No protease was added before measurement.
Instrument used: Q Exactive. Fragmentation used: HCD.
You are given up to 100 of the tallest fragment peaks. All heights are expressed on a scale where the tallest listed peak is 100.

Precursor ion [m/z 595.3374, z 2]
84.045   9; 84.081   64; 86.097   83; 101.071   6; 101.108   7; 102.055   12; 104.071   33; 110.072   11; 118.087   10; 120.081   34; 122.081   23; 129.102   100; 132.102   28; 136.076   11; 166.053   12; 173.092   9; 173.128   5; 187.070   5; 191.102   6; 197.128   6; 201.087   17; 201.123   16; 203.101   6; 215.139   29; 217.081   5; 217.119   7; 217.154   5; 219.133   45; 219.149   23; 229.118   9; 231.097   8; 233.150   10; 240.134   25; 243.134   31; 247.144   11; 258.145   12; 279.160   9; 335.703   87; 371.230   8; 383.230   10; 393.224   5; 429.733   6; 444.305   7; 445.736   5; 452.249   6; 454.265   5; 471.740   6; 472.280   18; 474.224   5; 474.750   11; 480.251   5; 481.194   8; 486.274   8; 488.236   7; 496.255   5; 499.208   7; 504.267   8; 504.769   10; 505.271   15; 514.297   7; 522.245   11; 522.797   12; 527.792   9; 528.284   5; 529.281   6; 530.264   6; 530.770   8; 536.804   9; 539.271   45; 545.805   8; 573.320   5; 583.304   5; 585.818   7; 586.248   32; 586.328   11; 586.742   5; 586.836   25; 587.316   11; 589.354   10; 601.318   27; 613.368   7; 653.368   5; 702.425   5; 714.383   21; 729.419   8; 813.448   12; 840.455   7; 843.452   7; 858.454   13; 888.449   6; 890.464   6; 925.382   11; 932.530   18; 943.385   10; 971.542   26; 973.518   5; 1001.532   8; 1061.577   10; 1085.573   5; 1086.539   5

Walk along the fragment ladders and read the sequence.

The neutral mass is 1188.660 Da for the 2+ precursor at m/z 595.3374.

y ladder from the C-terminus, baseline water + proton = 19.018:
y1 118.087: +99.069 = V
y2 219.133: +101.046 = T
y? 589.354: +370.221 = a gap of unknown composition
y? 932.530: +343.176 = a gap of unknown composition
y? 1061.577: +129.047 = E
Subtract the last y ion from the whole peptide (MH+): 128.09 = K

The b-ion series, read from the N-terminus, with a start of 1.007 (one proton):
b2 258.145: +257.138 = tentatively E + K, or R + T, order unknown
b4 488.236: +230.091 = tentatively E + T, or M + V, order unknown
b5 601.318: +113.082 = L/I
b6 729.419: +128.101 = K
b7 858.454: +129.035 = E
b8 971.542: +113.088 = L/I
From the final b ion to the full peptide (MH+, water subtracted): 200.11 = tentatively L/I + S, or T + V, order unknown

Together the steps give KE{230.091}LKELTV, with each open stretch written as its mass. L stands for leucine or isoleucine, which have the same mass.

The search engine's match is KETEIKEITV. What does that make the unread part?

230.091: TE, 230.090 by calculation
Calculated mass 1188.660 Da; observed 1188.660 Da.

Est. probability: 99%
Peaks accounted for: immonium E-H2O at 84.045, immonium K-NH3 at 84.081, immonium L/I at 86.097, a1 at 101.108, immonium E at 102.055, y1 at 118.087, y2-H2O at 201.123, y2 at 219.133, b2-H2O at 240.134, b2 at 258.145, EIK internal at 371.230, b7^2 at 429.733, TEIK internal at 472.280, b8^2 at 486.274, b4 at 488.236, b9-H2O^2 at 527.792, b9-NH3^2 at 528.284, b9^2 at 536.804, b5-H2O at 583.304, precursor-H2O^2 at 586.328, y5 at 589.354, b5 at 601.318, b6 at 729.419, b7-H2O at 840.455, b7 at 858.454, y8 at 932.530, b8 at 971.542, y9 at 1061.577